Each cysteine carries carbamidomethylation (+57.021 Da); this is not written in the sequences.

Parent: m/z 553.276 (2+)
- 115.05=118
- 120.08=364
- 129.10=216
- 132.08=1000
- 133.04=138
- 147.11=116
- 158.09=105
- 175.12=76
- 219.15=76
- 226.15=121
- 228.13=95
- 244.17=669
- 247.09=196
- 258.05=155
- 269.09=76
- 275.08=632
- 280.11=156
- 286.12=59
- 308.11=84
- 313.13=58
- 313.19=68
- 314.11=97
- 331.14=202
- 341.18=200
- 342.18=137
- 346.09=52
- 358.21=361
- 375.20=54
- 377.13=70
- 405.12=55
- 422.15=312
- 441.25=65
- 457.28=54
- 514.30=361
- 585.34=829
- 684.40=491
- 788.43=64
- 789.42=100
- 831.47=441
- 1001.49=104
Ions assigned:
  147.11 y1 +K
  244.17 y2 +P
  358.21 y3 +N
  457.28 y4 +V
  514.30 y5 +G
  585.34 y6 +A
  684.40 y7 +V
  831.47 y8 +F
  275.08 b2 +NC
  422.15 b3 +F
  129.10 y1-18
  226.15 y2-18
  341.18 y3-17
  258.05 b2-17
  405.12 b3-17
  247.09 a2
  228.13 int VAG
  280.11 int CF-28
  308.11 int CF
  342.18 int AGVN
  375.20 int FVAG
  120.08 Imm-F
  133.04 Imm-C(cam)
ID: NCFVAGVNPK
Estimated confidence: 0.99
Modifications: only the fixed ones; Share of listed intensity explained: 72%; Cleavages seen: 8 of 9; From protein: Succinate--CoA ligase [ADP-forming] subunit alpha (sucD, Q1LR70); Protein positions: 36-45; Species: Cupriavidus metallidurans; Precursor neutral mass: 1104.537 Da; Residues the ladder does not order: N1-C2

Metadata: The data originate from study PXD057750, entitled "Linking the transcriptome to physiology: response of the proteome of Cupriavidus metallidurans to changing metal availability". Source organism: Cupriavidus metallidurans CH34. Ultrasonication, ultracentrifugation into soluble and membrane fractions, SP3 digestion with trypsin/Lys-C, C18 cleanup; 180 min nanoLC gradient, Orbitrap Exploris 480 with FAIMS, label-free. Conditions of this sample: medium: Tris-buffered mineral salt medium with sodium gluconate. The protease used was trypsin. Acquired on Orbitrap Exploris 480 with HCD.